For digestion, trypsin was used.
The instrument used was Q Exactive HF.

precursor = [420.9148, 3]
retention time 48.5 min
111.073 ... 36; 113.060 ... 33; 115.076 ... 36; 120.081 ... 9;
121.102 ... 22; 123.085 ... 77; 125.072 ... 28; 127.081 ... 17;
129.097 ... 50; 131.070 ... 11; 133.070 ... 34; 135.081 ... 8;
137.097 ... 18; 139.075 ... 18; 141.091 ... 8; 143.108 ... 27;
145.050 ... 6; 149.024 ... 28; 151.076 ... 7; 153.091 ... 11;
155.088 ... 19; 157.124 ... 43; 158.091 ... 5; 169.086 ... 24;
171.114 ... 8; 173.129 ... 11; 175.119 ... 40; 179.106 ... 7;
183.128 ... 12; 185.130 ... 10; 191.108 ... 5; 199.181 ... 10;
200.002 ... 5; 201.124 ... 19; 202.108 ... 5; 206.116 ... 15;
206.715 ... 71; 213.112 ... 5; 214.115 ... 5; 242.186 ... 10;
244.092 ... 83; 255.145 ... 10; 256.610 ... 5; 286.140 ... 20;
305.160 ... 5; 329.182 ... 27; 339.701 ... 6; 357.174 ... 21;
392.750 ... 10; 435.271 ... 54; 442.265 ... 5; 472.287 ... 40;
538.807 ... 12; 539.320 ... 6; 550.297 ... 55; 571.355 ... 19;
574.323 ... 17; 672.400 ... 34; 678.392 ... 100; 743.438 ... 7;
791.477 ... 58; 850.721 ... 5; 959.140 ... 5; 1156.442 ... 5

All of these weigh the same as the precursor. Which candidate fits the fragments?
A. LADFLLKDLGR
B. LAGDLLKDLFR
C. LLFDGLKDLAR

B (LAGDLLKDLFR). b and y ions matched in the spectrum: 4 for A, 10 for B and 2 for C.

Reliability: confident, 99%
Identified fragments: y5 678.392; internal AGD 244.092; y6 791.477; y4 550.297; y3 435.271; y1 175.119; a4 329.182; b4 357.174; internal GDL 286.140; y10 2+ 574.323; y9 2+ 538.807; b2 185.130; immonium F 120.081; y5 2+ 339.701; y1-NH3 158.091; y2-NH3 305.160